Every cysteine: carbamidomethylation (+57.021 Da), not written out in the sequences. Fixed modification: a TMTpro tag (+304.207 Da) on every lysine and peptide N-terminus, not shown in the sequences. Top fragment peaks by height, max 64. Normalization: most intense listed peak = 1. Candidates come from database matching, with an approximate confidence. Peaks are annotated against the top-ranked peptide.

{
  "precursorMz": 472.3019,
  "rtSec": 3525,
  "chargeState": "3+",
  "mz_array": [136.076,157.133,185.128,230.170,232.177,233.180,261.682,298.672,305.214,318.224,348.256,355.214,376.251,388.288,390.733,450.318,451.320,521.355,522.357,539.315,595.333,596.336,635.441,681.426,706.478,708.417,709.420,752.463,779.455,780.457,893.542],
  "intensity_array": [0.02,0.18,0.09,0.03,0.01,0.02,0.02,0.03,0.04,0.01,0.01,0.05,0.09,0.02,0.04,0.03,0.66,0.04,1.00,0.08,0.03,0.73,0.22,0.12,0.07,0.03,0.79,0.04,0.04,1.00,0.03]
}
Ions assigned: {"y1": 451.320, "y2": 522.357, "y2^2+": 261.682, "y3": 635.441, "y3^2+": 318.224, "y4": 706.478, "b1": 376.251, "b2": 539.315, "b3": 596.336, "b4": 709.420, "b5": 780.457, "b6": 893.542, "a1": 348.256, "a4": 681.426, "a5": 752.463, "int LA-CO": 157.133, "int LA": 185.128, "immonium Y": 136.076, "whole tag": 305.214}
Peptide candidates:
1. AYGLALAK | 99%
Molecular formula: C54[13C]14H113N11[15N]4O16; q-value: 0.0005; Precursor neutral mass: 1413.884 Da; Stretches of unproven order: none

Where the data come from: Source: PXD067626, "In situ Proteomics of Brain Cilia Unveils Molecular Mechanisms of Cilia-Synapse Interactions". The sample comes from Mus musculus. Conditions of this sample: extract: streptavidin-enriched biotinylated proteins; fraction: fraction 9. Cleaved with trypsin. Peptide fragmentation: HCD.